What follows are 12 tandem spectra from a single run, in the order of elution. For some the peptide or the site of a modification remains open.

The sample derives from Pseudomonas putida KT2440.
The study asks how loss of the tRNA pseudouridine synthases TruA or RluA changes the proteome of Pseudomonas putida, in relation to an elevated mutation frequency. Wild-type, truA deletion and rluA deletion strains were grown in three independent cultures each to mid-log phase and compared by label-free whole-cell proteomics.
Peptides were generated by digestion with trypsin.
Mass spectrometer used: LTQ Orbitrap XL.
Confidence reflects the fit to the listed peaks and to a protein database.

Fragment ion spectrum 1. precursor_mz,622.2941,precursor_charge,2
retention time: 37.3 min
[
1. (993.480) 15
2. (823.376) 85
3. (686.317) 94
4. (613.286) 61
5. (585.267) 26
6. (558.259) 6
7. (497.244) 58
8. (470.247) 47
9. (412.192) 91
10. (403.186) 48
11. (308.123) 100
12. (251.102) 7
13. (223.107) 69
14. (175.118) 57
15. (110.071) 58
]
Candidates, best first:
- SYGLHTDASHR - 99%
Elemental formula: C52H78N18O18
Intensity explained: 100%
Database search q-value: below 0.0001
Protein: Phenylalanine--tRNA ligase beta subunit (pheT, Q88K22)
Protein positions: 349-359
Protein's organism: Pseudomonas putida
Stretches of unproven order: S1-Y2, A8-H10
Explained peaks: 110.071 -> Imm-H | 175.118 -> y1 | 223.107 -> a2 | 251.102 -> b2 | 308.123 -> b3 | 403.186 -> y7-H2O++ | 412.192 -> y7++ | 470.247 -> y4 | 497.244 -> y9++ | 558.259 -> b5 | 585.267 -> y5 | 613.286 -> parent-H2O++ | 686.317 -> y6 | 823.376 -> y7 | 993.480 -> y9

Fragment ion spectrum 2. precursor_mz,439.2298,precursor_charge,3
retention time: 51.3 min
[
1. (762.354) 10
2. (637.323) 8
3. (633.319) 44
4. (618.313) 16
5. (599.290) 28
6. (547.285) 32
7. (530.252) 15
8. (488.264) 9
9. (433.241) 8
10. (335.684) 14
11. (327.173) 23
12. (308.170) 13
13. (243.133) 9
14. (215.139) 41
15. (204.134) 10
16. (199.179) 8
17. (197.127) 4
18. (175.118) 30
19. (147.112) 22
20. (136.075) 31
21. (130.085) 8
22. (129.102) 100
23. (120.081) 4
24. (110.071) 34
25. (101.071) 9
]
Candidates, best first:
- GLHYQVANTQGK - 99%
Elemental formula: C57H90N18O18
Intensity explained: 61%
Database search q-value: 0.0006
Protein: dTDP-4-dehydrorhamnose 3,5-epimerase (rmlC, Q88R69)
Protein positions: 60-71
Protein's organism: Pseudomonas putida
Stretches of unproven order: G1-H3, Y4-Q5, T9-Q10
Explained peaks: 101.071 -> Imm-Q | 110.071 -> Imm-H | 129.102 -> y1-H2O | 130.085 -> y1-NH3 | 136.075 -> Imm-Y | 147.112 -> y1 | 204.134 -> y2 | 308.170 -> b3 | 433.241 -> y4 | 530.252 -> y5-NH3 | 547.285 -> y5 | 599.290 -> b5 | 618.313 -> y6

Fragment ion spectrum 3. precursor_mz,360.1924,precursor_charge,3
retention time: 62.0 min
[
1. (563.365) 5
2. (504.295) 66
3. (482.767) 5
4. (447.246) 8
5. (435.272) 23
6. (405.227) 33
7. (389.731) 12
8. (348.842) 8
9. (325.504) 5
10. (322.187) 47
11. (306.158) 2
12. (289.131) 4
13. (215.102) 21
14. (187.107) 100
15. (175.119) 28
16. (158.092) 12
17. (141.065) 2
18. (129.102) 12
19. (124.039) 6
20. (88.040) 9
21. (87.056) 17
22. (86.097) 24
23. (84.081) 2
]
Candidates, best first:
- NADTNKLFR - 99%
Elemental formula: C46H75N15O15
Intensity explained: 43%
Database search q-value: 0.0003
Protein: Aldolase/synthase (PP_1791, Q88LY5)
Protein positions: 495-503
Protein's organism: Pseudomonas putida
Stretches of unproven order: T4-N5
Explained peaks: 84.081 -> Imm-K-NH3 | 86.097 -> Imm-L/I | 87.056 -> a1 | 88.040 -> Imm-D | 158.092 -> a2 | 175.119 -> y1 | 322.187 -> y2 | 389.731 -> y6++ | 435.272 -> y3 | 447.246 -> y7++ | 482.767 -> y8++ | 563.365 -> y4

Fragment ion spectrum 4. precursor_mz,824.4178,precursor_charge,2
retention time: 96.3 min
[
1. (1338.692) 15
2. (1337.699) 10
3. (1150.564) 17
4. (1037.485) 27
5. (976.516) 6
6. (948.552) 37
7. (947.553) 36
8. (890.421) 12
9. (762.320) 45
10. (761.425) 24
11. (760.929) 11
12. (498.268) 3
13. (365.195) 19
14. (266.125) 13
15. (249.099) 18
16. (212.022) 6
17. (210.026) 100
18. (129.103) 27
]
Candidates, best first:
- AAGGQLLFKPC(cam)SENR - 90%
Elemental formula: C70H114N22O22S
Intensity explained: 24%
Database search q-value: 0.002
Protein: Uncharacterized protein (PP_1135, Q88NS0)
Protein positions: 64-78
Protein's organism: Pseudomonas putida
Stretches of unproven order: A1-L6, P10-R15
Explained peaks: 498.268 -> b6 | 762.320 -> y6 | 890.421 -> y7 | 1037.485 -> y8 | 1150.564 -> y9

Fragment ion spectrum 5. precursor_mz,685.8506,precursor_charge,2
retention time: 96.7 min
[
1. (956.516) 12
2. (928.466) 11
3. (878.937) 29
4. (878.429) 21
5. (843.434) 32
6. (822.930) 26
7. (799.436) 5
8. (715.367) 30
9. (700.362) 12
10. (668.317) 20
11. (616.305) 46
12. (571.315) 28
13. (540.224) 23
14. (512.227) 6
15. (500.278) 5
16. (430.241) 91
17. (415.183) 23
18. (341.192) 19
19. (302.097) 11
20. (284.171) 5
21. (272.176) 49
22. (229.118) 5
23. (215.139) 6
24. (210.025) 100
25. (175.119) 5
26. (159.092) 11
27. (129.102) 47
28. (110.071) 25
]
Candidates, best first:
- IDGELQVADPASR - 99%
Elemental formula: C57H95N17O22
Intensity explained: 36%
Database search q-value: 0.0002
Protein: Malto-oligosyltrehalose trehalohydrolase (treZ, Q88FN8)
Protein positions: 62-74
Protein's organism: Pseudomonas putida
Stretches of unproven order: I1-D2, G3-E4, A8-D9, P10-S12
Explained peaks: 175.119 -> y1 | 229.118 -> b2 | 302.097 -> DGE internal | 415.183 -> b4 | 430.241 -> y4 | 616.305 -> y6 | 715.367 -> y7 | 843.434 -> y8 | 956.516 -> y9

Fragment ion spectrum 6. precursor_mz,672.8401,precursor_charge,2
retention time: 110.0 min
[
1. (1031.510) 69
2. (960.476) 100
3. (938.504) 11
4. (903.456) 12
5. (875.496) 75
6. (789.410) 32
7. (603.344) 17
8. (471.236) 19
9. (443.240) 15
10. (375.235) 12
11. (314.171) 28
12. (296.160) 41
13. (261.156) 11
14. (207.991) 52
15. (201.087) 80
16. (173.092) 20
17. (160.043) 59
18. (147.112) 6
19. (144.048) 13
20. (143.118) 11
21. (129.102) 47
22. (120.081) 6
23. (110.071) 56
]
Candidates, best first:
- EALAGNGELDLSR - 99%
Elemental formula: C55H93N17O22
Intensity explained: 52%
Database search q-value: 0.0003
Protein: FAD dependent oxidoreductase domain-containing protein (PP_4931, Q88D96)
Protein positions: 80-92
Protein's organism: Pseudomonas putida
Stretches of unproven order: E1-A2, G7-E8, L9-D10, L11-R13
Explained peaks: 173.092 -> a2 | 201.087 -> b2 | 296.160 -> b3-H2O | 314.171 -> b3 | 375.235 -> y3 | 603.344 -> y5 | 789.410 -> y7 | 903.456 -> y8 | 960.476 -> y9 | 1031.510 -> y10

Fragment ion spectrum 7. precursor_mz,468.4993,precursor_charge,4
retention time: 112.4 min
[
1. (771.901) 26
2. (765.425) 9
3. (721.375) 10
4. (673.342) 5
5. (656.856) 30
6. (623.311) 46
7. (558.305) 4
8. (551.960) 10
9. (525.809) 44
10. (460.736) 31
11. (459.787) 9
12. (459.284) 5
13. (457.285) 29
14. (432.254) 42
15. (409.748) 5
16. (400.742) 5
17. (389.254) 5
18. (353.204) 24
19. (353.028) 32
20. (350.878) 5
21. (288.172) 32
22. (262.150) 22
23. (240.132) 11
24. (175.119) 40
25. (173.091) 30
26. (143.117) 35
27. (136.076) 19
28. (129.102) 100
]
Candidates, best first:
- AEKTEFDHLQEVIRR - 99%
Elemental formula: C81H131N25O26
Intensity explained: 33%
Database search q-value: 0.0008
Protein: DNA mismatch repair protein MutL (mutL, Q88DD1)
Protein positions: 167-181
Protein's organism: Pseudomonas putida
Stretches of unproven order: A1-K3, F6-D7, Q10-R14
Explained peaks: 173.091 -> a2 | 175.119 -> y1 | 350.878 -> y8+++ | 400.742 -> y6++ | 457.285 -> y7++ | 525.809 -> y8++ | 656.856 -> y10++ | 721.375 -> y11++ | 771.901 -> y12++

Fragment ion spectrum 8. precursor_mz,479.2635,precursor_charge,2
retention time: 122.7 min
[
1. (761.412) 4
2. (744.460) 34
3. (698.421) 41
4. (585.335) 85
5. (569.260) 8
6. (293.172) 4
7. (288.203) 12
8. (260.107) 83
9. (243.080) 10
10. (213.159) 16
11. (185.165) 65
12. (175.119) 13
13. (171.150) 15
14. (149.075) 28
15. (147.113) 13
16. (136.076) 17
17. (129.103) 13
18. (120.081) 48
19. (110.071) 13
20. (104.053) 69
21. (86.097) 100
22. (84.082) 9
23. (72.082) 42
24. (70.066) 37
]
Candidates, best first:
- MQLPAELR - 98%
Elemental formula: C41H72N12O12S
Intensity explained: 58%
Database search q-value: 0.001
Protein: ATP-dependent protease ATPase subunit HslU (hslU, Q88D27)
Protein positions: 37-44
Protein's organism: Pseudomonas putida
Stretches of unproven order: M1-Q2, P4-E6
Explained peaks: 70.066 -> Imm-P | 86.097 -> Imm-L/I | 104.053 -> Imm-M | 175.119 -> y1 | 243.080 -> b2-NH3 | 260.107 -> b2 | 288.203 -> y2 | 293.172 -> y5++ | 585.335 -> y5 | 698.421 -> y6

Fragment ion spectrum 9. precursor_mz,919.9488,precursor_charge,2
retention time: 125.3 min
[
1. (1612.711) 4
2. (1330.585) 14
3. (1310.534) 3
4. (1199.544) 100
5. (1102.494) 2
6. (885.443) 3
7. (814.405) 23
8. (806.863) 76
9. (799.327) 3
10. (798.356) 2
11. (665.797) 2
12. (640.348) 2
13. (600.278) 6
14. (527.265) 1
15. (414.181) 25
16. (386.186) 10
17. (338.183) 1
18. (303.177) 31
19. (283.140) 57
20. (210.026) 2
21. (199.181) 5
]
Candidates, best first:
- LLPGQMPGC(cam)APGIEDQR - 75%
- LLPGQMPGC(cam)APGLEDQR - 10%
Explained peaks, taking the likeliest candidate: 199.181 -> a2 | 283.140 -> PGQ internal | 303.177 -> y2 | 414.181 -> PGQM internal | 600.278 -> y11++ | 640.348 -> b6 | 665.797 -> y12++ | 798.356 -> y15-NH3++ | 806.863 -> y15++ | 814.405 -> y7 | 885.443 -> y8 | 1102.494 -> y10 | 1199.544 -> y11 | 1330.585 -> y12 | 1612.711 -> y15

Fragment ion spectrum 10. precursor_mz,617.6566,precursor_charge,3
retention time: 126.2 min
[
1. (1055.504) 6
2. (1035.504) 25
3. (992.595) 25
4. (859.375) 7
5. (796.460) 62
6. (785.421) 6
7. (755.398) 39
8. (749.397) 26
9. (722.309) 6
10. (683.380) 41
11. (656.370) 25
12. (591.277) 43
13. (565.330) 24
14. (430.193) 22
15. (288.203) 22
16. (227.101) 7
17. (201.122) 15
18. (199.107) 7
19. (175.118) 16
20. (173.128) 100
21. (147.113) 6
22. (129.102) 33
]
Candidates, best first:
- LRVEQGLPVHMPDTMK - 90%
Elemental formula: C80H135N23O23S2
Intensity explained: 49%
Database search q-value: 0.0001
Protein: Protease HtpX (htpX, Q88LQ8)
Protein positions: 247-262
Protein's organism: Pseudomonas putida
Stretches of unproven order: L1-G6, P8-V9, P12-M15
Explained peaks: 129.102 -> y1-H2O | 147.113 -> y1 | 430.193 -> y7++ | 565.330 -> b10++ | 591.277 -> y5 | 683.380 -> b6 | 722.309 -> y6 | 796.460 -> b7 | 859.375 -> y7 | 992.595 -> b9 | 1055.504 -> y9

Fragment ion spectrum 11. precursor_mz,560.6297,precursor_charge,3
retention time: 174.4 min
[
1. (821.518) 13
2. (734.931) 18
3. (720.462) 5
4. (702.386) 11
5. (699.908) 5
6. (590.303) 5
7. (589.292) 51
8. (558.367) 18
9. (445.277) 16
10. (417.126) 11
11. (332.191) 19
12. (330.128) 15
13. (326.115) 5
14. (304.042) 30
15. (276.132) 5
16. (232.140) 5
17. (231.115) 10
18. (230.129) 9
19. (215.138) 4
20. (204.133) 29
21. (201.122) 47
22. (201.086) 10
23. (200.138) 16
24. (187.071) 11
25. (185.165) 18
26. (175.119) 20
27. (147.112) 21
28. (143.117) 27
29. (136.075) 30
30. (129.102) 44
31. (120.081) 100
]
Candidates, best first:
- QFGQSIGEFQLIQGK - 90%
Elemental formula: C76H118N20O23
Intensity explained: 40%
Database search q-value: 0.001
Protein: Isovaleryl-CoA dehydrogenase, mitochondrial (ivd, Q88FM5)
Protein positions: 275-289
Protein's organism: Pseudomonas putida
Stretches of unproven order: Q1-F2, G3-Q10
Explained peaks: 120.081 -> Imm-F | 129.102 -> y1-H2O | 147.112 -> y1 | 204.133 -> y2 | 276.132 -> b2 | 332.191 -> y3 | 445.277 -> y4 | 558.367 -> y5

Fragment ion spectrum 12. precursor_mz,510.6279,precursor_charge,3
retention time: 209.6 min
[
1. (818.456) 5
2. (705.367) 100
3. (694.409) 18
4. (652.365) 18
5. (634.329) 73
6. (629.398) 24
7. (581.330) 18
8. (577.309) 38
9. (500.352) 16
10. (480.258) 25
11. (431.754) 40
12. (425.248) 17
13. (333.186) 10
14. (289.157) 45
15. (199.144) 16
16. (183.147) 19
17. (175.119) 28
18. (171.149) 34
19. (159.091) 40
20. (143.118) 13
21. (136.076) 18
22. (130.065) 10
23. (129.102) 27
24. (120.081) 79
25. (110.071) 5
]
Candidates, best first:
- VVELGTLIAGPFASR - 99%
Elemental formula: C70H116N18O20
Intensity explained: 66%
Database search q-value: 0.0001
Protein: CAIB/BAIF family protein (PP_1475, Q88MU3)
Protein positions: 13-27
Protein's organism: Pseudomonas putida
Stretches of unproven order: E3-L7, A13-S14
Explained peaks: 120.081 -> Imm-F | 171.149 -> a2 | 175.119 -> y1 | 199.144 -> b2 | 289.157 -> y5++ | 333.186 -> y3 | 480.258 -> y4 | 577.309 -> y5 | 581.330 -> b6-H2O | 634.329 -> y6 | 694.409 -> b7-H2O | 705.367 -> y7 | 818.456 -> y8